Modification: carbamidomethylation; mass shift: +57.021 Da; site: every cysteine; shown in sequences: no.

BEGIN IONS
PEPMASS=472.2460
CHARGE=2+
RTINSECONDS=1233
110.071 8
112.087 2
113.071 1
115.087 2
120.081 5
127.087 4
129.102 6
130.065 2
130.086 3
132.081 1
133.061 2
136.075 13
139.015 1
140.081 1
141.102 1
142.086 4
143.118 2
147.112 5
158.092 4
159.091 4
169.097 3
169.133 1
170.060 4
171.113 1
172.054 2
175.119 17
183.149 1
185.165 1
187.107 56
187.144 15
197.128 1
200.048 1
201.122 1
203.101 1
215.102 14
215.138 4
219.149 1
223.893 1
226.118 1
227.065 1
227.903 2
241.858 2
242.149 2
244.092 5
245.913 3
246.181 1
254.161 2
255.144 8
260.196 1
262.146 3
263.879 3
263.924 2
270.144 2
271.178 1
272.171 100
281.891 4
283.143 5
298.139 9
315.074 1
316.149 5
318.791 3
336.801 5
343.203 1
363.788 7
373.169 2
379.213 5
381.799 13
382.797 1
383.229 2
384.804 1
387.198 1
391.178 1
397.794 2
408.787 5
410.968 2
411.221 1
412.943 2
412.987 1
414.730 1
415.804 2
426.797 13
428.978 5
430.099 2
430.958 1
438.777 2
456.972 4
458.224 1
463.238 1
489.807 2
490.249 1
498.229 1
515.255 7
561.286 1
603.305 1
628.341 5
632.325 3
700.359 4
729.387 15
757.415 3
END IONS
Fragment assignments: {"y1": 175.119, "y2": 272.171, "y3": 387.198, "y4": 515.255, "y5": 628.341, "y6": 729.387, "y7^2": 414.730, "b2": 215.102, "b3": 316.149, "y1-NH3": 158.092, "y2-H2O": 254.161, "y2-NH3": 255.144, "y4-NH3": 498.229, "b3-H2O": 298.139, "b4-H2O": 411.221, "a2": 187.107, "precursor-H2O^2": 463.238, "int. TL-CO": 187.144, "int. TL-H2O": 197.128, "int. VT": 201.122, "int. TL": 215.138, "int. LQ": 242.149, "int. QD": 244.092, "int. TLQD": 458.224, "imm. R-NH3": 112.087}
Match: DVTLQDPR [0.99]
Calculated monoisotopic mass: 942.4771 Da | Bond coverage: 7 of 7 | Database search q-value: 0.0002 | Order not fixed by the main ion series: none

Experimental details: Proteolysis was carried out with trypsin. Tandem mass spectra were obtained on Q Exactive by means of HCD fragmentation.